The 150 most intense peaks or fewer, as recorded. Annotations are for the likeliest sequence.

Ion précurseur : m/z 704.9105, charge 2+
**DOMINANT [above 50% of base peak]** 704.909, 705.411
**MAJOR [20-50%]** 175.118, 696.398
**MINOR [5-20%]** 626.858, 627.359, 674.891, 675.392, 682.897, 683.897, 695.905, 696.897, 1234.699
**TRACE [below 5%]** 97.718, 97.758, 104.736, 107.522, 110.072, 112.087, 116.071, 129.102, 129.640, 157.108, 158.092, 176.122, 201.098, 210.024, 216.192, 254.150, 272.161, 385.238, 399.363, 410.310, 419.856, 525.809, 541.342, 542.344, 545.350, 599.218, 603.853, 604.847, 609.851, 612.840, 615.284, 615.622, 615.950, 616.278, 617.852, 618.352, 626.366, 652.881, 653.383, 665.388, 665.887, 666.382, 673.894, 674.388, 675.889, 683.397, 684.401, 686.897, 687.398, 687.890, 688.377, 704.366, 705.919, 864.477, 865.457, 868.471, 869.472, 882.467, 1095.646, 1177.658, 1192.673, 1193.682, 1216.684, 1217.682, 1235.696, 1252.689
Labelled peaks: y1 +R at 175.118, y4 +TLR at 545.350, y5 +E at 674.388, y7 +HG at 868.471, b3 +ATV at 272.161, b4 +I at 385.238, b5 +R at 541.342, b8 +HGE at 864.477, b11 +TLR at 1234.699, b11²⁺ at 617.852, y1-H2O at 157.108, y1-NH3 at 158.092, b3-H2O at 254.150, b11-H2O at 1216.684, b11-NH3 at 1217.682, precursor-H2O²⁺ at 695.905, precursor-NH3²⁺ at 696.398, precursor²⁺ at 704.909, imm. H at 110.072, imm. R-NH3 at 112.087, y1 iso1 at 176.122, b5 iso1 at 542.344, b11²⁺ iso1 at 618.352, precursor-NH3²⁺ iso1 at 696.897, precursor²⁺ iso1 at 705.411, precursor²⁺ iso2 at 705.919, y7 iso1 at 869.472, b11 iso1 at 1235.696
Best candidate: ATVIRHGETLRR
Estimated probability: 90%
Other contenders: none in contention
Modified residues: none; Formula: C59H105N23O17; Monoisotopic mass: 1407.8059 Da; Precursor mass error: +0.4 ppm; Explained intensity: 73%; Residues the ladder does not order: A1-V3, H6-G7, T9-R11

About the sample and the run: The study's record names Homo sapiens and Mus musculus. The sample was digested using trypsin. The mass spectrometer used for acquisition was Q Exactive.